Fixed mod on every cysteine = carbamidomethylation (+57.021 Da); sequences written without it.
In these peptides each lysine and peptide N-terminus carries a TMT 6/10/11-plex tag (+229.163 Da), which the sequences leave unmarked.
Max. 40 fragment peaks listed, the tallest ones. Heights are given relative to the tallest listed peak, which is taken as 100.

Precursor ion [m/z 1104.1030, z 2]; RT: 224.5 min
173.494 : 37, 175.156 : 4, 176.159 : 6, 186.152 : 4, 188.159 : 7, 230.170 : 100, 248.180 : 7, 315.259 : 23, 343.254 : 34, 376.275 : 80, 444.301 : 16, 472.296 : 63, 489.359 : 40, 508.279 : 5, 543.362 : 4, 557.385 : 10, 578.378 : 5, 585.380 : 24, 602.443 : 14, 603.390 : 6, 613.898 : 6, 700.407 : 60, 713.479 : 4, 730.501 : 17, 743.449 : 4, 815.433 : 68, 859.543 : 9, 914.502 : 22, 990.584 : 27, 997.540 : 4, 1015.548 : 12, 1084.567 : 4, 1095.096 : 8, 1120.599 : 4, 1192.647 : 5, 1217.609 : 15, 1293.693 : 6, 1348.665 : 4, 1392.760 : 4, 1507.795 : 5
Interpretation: LELDDVTSN[Deamidated]MEQIIK [fairly confident, 90%]
Elemental formula: C90[13C]8H165N19[15N]2O33S
Calculated mass: 2206.1808 Da
Error: +4.8 ppm
Share of listed intensity explained: 87%
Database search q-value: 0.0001
Neutral mass: 2206.191 Da
Residues the ladder does not order: S8-N9
Assigned peaks: 230.17: cleaved tag; 376.28: y1; 815.43: b5; 472.30: b2; 700.41: b4; 489.36: y2; 343.25: b1; 990.58: y6; 585.38: b3; 315.26: a1; 914.50: b6; 730.50: y4; 444.30: a2; 1217.61: b9; 602.44: y3; 1015.55: b7; 557.39: a3; 859.54: y5; 1095.10: parent-H2O 2+; 1293.69: y9; 1507.80: y11; 1192.65: y8; 1084.57: b8-H2O; 997.54: b7-H2O; 1392.76: y10; 713.48: y4-NH3

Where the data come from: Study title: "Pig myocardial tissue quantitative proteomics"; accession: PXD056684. The sample under study is from Sus scrofa domesticus. Sample conditions: strain: Large White; material: myocardial tissue. The peptides come from proteins digested with trypsin. The measurements used Orbitrap Fusion as the mass spectrometer and HCD for fragmentation.